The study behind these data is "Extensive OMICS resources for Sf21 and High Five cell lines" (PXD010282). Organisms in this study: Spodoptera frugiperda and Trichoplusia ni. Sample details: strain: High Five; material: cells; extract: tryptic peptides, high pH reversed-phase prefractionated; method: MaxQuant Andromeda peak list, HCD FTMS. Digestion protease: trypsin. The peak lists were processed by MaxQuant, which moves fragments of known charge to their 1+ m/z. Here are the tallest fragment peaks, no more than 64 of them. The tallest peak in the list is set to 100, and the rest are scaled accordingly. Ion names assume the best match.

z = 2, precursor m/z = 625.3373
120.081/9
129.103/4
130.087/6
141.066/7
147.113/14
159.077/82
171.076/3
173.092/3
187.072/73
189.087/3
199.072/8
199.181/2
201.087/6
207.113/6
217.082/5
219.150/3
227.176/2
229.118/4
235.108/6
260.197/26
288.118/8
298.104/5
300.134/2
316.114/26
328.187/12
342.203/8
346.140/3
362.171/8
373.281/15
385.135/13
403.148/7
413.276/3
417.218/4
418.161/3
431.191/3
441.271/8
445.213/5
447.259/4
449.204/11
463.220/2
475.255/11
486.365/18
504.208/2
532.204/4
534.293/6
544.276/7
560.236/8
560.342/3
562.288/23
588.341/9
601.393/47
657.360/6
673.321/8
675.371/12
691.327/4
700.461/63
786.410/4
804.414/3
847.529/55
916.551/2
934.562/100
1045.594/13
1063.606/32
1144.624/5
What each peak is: F immonium = 120.081; y1-H2O+ = 129.103; y1-NH3+ = 130.087; y1+ = 147.113; a2+ = 159.077; int. AE-CO = 173.092; b2+ = 187.072; int. ES-CO = 189.087; int. ES-H2O = 199.072; int. LI-CO = 199.181; int. AE = 201.087; int. SF-CO = 207.113; int. ES = 217.082; int. LI = 227.176; int. DL = 229.118; int. SF = 235.108; y2+ = 260.197; a3+ = 288.118; b3-H2O+ = 298.104; b3+ = 316.114; int. VDL = 328.187; int. DLI = 342.203; int. FVD = 362.171; y3+ = 373.281; b4-H2O+ = 385.135; b4+ = 403.148; int. VDLI = 441.271; int. SFVD = 449.204; int. ESFV = 463.220; int. FVDL = 475.255; y4+ = 486.365; b5-H2O+ = 532.204; y5+ = 601.393; y6+ = 700.461; y7+ = 847.529; y8-H2O+ = 916.551; y8+ = 934.562; y9-H2O+ = 1045.594; y9+ = 1063.606
Ranked matches: {"DAESFVDLIIK": 0.99}
Calculated mass: 1248.6602 Da | Error: -0.1 ppm | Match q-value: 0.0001 | Protein match: Piwi-like protein Siwi (LOC113497222, A0A7E5VWI4) | Residues: 548-558 | Taxon: Trichoplusia ni | Precursor neutral mass: 1248.660 Da